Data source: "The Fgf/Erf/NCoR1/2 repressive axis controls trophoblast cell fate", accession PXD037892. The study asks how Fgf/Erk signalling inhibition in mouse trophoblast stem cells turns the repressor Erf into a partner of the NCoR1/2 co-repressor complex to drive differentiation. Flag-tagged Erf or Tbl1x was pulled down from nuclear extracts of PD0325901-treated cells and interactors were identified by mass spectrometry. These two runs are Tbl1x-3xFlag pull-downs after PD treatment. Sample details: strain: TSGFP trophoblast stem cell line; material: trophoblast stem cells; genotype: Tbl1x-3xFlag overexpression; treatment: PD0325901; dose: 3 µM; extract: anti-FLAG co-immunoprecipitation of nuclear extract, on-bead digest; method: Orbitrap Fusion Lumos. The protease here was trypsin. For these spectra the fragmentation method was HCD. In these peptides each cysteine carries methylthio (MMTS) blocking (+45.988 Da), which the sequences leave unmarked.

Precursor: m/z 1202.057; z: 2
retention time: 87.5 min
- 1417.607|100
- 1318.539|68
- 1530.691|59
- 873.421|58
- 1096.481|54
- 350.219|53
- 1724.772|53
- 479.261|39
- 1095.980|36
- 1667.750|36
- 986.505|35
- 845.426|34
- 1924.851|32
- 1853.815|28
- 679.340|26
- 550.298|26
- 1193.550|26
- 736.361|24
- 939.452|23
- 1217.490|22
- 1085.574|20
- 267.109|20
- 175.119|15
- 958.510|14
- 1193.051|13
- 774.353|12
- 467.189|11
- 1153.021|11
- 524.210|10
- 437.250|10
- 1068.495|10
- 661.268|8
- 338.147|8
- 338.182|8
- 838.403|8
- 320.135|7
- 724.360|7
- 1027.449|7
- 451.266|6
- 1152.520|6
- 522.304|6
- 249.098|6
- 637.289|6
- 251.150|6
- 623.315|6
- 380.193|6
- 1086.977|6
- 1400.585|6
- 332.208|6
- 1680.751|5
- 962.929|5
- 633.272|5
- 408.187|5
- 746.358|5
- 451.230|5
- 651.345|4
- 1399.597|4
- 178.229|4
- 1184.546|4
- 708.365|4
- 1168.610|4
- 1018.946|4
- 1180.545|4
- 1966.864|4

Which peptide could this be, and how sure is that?
VLHEAEGHIVTCETNTGEVYR - confident, 99%

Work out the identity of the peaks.
mz,ion
175.119,y1
338.182,y2
437.250,y3
623.315,y5
724.360,y6
838.403,y7
939.452,y8
1068.495,y9
1217.490,y10
1318.539,y11
1417.607,y12
1530.691,y13
1667.750,y14
1724.772,y15
1853.815,y16
1924.851,y17
962.929,y17 2+
1027.449,y18 2+
1095.980,y19 2+
1152.520,y20 2+
350.219,b3
479.261,b4
550.298,b5
679.340,b6
736.361,b7
873.421,b8
986.505,b9
1085.574,b10
1966.864,b18
1399.597,y12-H2O
1400.585,y12-NH3
1018.946,y18-NH3 2+
1086.977,y19-H2O 2+
332.208,b3-H2O
1168.610,b11-H2O
774.353,b14-H2O 2+
451.266,a4
522.304,a5
651.345,a6
708.365,a7
845.426,a8
958.510,a9
1193.051,prec-H2O 2+
1193.550,prec-NH3 2+
249.098,HE-H2O internal
251.150,LH internal
267.109,HE internal
320.135,HEA-H2O internal
338.147,HEA internal
380.193,LHE internal
451.230,LHEA internal
467.189,HEAE internal
1096.481,y19 2+ M+1
1153.021,y20 2+ M+1

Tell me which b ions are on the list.
b3, b4, b5, b6, b7, b8, b9, b10 and b18.

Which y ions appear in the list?
y1, y2, y3, y5, y6, y7, y8, y9, y10, y11, y12, y13, y14, y15, y16, y17, y18, y19 and y20.

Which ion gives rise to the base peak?
What appears at m/z 1417.607 is y12, namely the last 12 residues (VTCETNTGEVYR), charge 1+.